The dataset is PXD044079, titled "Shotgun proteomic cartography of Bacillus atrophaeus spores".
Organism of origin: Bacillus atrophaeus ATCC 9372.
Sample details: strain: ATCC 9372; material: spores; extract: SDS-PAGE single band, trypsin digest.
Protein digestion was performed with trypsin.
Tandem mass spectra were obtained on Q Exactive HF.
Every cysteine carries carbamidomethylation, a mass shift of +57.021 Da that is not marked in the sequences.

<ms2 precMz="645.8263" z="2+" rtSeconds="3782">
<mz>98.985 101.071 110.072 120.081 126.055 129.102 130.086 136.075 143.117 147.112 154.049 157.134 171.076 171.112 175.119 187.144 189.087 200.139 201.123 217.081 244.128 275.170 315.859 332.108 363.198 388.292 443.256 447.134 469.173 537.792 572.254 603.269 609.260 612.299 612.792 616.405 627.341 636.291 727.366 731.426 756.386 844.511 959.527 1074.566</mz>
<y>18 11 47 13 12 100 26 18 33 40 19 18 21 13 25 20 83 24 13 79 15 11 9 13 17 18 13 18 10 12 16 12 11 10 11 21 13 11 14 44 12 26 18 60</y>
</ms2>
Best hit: SEDDLDLDKIK
Confidence: 0.99
PTMs: none | Calculated monoisotopic mass: 1289.6351 Da | Cleavages seen: 7 of 10 | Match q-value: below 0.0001 | From protein: Thiol-disulfide isomerase (BATR1942_04880, A0ABN3Z8N4) | Protein positions: 72-82 | Protein's organism: Bacillus atrophaeus | Precursor neutral mass: 1289.638 Da | Order not fixed by the main ion series: S1-E2, L7-D8, K9-I10
Matched peaks:
mz,ion
129.102,y1-H2O
130.086,y1-NH3
147.112,y1
189.087,a2
217.081,b2
244.128,int DK
332.108,b3
388.292,y3
447.134,b4
616.405,y5
731.426,y6
844.511,y7
1074.566,y9